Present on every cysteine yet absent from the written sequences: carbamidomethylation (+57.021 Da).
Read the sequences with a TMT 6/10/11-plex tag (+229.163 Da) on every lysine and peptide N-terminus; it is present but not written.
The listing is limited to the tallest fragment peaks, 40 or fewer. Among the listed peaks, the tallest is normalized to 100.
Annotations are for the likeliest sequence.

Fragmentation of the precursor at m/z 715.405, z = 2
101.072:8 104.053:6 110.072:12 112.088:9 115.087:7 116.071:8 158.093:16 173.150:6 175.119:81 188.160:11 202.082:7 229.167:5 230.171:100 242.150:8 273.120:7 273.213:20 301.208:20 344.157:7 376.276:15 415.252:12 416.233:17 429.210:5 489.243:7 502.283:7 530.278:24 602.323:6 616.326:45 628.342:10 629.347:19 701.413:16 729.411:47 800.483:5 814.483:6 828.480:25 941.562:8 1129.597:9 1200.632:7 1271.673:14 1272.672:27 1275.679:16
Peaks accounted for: y1 +R at 175.119; y4 +QAD at 489.243; y5 +L at 602.323; y7 +LV at 814.483; y10 +NSN at 1129.597; b1 +A at 301.208; b2 +N at 415.252; b3 +S at 502.283; b4 +N at 616.326; b5 +L at 729.411; b6 +V at 828.480; b7 +L at 941.562; y1-NH3 at 158.093; y2-NH3 at 273.120; y3-NH3 at 344.157; a1 at 273.213; a5 at 701.413; a6 at 800.483; int(NS) at 202.082; int(LQ) at 242.150; int(NSNL) at 429.210; imm. Q at 101.072; imm. R-NH3 at 112.088; cleaved tag at 230.171
Proposed peptide: ANSNLVLQADR (0.99)
Mods: only the fixed ones; Theoretical neutral mass: 1428.7888 Da; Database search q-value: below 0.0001; Protein match: U5 small nuclear ribonucleoprotein 200 kDa helicase (Snrnp200, Q6P4T2); Position in protein: 15-25; Neutral mass: 1428.795 Da; Residues the ladder does not order: Q8-D10

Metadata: Species of origin: Mus musculus. Recorded for this sample: material: skeletal muscle. Digest: trypsin. The instrument in this experiment was Q Exactive HF.